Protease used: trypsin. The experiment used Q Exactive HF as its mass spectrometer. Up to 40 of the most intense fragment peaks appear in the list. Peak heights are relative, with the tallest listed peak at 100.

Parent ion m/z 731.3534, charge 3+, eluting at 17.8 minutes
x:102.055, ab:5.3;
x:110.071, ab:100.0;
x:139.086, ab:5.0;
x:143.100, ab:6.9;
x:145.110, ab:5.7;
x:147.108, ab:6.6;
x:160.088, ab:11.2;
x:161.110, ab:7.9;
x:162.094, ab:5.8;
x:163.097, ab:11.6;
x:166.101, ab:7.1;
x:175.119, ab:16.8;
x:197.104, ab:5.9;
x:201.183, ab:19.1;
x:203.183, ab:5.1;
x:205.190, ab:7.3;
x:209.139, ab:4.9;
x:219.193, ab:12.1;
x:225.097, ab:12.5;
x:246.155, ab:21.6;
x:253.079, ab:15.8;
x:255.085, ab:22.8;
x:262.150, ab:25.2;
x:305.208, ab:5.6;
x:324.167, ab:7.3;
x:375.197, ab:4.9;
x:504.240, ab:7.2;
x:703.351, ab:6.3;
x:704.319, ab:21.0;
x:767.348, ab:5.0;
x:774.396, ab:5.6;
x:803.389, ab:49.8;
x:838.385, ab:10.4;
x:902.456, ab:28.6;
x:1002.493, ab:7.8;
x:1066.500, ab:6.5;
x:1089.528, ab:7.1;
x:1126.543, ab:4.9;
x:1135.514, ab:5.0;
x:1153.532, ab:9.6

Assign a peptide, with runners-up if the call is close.
[iTRAQ8plex]-GM[Oxidation]EEAIDSHVVAEEEAR (near certain)

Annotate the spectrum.
102.055 E immonium | 110.071 H immonium | 175.119 y1 | 197.104 int(SH-CO) | 225.097 int(SH) | 246.155 y2 | 324.167 int(SHV) | 375.197 y3 | 504.240 y4 | 703.351 b4-CH4SO | 704.319 y6 | 767.348 b4 | 774.396 b5-CH4SO | 803.389 y7 | 838.385 b5 | 902.456 y8 | 1066.500 b7 | 1089.528 b8-CH4SO | 1126.543 y10 | 1135.514 b8-H2O | 1153.532 b8

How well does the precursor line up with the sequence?
Computed m/z 731.3529, giving +0.6 ppm error.